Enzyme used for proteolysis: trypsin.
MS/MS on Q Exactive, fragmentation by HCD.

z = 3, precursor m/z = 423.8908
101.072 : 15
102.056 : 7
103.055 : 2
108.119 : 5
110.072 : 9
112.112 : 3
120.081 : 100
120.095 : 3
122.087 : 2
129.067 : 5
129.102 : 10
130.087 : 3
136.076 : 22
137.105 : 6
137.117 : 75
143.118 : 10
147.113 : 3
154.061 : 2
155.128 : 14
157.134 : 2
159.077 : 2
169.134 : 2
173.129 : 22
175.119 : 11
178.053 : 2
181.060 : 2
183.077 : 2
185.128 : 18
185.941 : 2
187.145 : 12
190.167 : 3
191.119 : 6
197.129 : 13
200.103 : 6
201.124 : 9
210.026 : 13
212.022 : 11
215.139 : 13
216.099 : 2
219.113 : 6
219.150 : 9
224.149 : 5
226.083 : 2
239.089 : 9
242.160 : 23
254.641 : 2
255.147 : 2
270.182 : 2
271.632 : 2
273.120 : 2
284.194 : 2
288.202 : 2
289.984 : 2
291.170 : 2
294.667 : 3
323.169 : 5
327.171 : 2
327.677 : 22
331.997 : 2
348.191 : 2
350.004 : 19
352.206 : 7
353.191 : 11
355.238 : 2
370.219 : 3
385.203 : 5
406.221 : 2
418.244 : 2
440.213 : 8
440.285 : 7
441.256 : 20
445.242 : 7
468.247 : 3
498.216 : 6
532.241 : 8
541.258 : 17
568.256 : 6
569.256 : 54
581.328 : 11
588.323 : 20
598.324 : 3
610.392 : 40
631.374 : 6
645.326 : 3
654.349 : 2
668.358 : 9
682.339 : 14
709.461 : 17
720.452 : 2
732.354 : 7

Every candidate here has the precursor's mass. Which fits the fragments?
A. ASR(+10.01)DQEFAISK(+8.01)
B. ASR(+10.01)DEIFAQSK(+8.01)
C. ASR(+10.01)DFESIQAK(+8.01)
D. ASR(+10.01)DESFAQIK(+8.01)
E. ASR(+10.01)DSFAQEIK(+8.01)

B, i.e. ASR(+10.01)DEIFAQSK(+8.01).

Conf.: confident, 99%
Assignments:
120.081 → F immonium
137.117 → y(1)-H2O
569.256 → b(5)
242.160 → y(2)
588.323 → y(5)
441.256 → y(4)
541.258 → a(5)
101.072 → Q immonium
682.339 → b(6)
155.128 → y(1)
353.191 → y(3)-NH3
440.213 → b(4)
352.206 → y(3)-H2O
102.056 → E immonium
498.216 → int. SR(+10.01)DE
224.149 → y(2)-H2O
294.667 → y(5)++
370.219 → y(3)
654.349 → a(6)
159.077 → b(2)